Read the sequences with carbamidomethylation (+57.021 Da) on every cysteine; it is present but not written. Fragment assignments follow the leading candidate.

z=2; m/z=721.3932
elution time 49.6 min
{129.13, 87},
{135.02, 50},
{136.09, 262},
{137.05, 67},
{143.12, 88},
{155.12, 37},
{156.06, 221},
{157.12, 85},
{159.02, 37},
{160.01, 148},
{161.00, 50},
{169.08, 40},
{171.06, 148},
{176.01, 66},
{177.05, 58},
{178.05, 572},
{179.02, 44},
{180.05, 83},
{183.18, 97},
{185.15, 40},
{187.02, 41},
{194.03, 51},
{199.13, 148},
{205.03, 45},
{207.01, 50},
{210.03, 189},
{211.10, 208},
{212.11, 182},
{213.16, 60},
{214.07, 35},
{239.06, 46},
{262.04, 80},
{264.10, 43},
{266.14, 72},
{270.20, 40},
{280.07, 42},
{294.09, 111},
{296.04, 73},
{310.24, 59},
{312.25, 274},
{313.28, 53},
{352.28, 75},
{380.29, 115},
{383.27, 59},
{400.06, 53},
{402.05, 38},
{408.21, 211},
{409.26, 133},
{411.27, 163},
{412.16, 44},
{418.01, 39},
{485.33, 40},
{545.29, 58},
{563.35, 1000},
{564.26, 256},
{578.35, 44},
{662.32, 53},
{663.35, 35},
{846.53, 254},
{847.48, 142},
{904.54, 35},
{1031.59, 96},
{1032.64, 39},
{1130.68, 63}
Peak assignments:
  156.06 y1 +H
  352.28 y3 +PV
  409.26 y4 +G
  563.35 y6 +PG
  662.32 y7 +V
  846.53 y9 +PS
  1031.59 y11 +GQ
  1130.68 y12 +V
  199.13 b2 +TP
  312.25 b3 +I
  411.27 b4 +V
  545.29 y6-H2O
  294.09 b3-H2O
  578.35 b6-H2O
  171.06 a2
  383.27 a4
  412.16 b4 isotope
  564.26 y6 isotope
  847.48 y9 isotope
  1032.64 y11 isotope
Possible peptides:
1. TPIVGQPSVPGGPVH	99%
Modified residues: none; Calculated monoisotopic mass: 1440.7725 Da; Precursor mass error: -0.5 ppm; Backbone bonds with an ion: 9 of 14

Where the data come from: The peptides result from digestion with trypsin. Fragmentation: HCD. Fragments were measured at unit resolution, so match them within 0.5 m/z.